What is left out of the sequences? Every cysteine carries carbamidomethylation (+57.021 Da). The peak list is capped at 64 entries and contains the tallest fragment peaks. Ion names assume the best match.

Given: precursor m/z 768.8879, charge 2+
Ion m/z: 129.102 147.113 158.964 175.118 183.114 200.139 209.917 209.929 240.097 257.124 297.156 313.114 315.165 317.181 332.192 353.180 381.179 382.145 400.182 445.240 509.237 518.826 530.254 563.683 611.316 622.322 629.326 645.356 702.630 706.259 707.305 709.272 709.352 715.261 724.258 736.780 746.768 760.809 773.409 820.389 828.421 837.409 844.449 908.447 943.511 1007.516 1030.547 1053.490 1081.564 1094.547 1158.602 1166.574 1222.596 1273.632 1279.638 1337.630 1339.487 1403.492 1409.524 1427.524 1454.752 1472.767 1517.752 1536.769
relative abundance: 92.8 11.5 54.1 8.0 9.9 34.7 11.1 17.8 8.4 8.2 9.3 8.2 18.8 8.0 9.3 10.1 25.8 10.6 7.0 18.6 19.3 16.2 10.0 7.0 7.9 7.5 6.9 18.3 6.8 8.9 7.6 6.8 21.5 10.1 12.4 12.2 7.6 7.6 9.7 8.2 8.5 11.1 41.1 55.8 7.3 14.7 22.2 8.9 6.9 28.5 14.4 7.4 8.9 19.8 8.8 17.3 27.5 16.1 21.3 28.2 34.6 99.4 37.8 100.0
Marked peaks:
147.113,y1 +K
381.179,y3 +SM[Oxidation]
509.237,y5 +GA
622.322,y6 +L
709.352,y7 +S
837.409,y8 +Q
908.447,y9 +A
1007.516,y10 +V
1094.547,y11 +S
1222.596,y12 +Q
1337.630,y13 +D
200.139,b2 +AK
315.165,b3 +D
530.254,b5 +QS
629.326,b6 +V
828.421,b8 +AQ
129.102,y1-H2O
317.181,y3-CH4SO
445.240,y5-CH4SO
645.356,y7-CH4SO
773.409,y8-CH4SO
820.389,y8-NH3
844.449,y9-CH4SO
943.511,y10-CH4SO
1030.547,y11-CH4SO
1158.602,y12-CH4SO
1273.632,y13-CH4SO
183.114,b2-NH3
297.156,b3-H2O
611.316,b6-H2O
1536.769,parent
Match: AKDQSVAQSLGASM[Oxidation]K [0.99]
Calculated monoisotopic mass: 1535.7614 Da | Precursor mass error: -0.1 ppm | Explained intensity: 55% | Backbone bonds with an ion: 11 of 14 | Protein's organism: Nitrososphaera viennensis | Residues the ladder does not order: A1-K2, G11-A12, S13-M14

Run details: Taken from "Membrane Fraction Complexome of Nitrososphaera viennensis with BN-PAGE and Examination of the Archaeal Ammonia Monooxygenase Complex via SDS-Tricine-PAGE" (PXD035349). Sample: Nitrososphaera viennensis EN76. The sample: strain: EN76; material: membrane fraction; medium: freshwater medium with ammonium chloride and pyruvate; setting: continuous bioreactor culture; extract: n-dodecyl-beta-D-maltoside solubilised membrane proteins, gel bands. Protease: trypsin. Note that the instrument was Q Exactive HF. Fragment m/z values are singly charged equivalents where a charge could be assigned, and as recorded otherwise.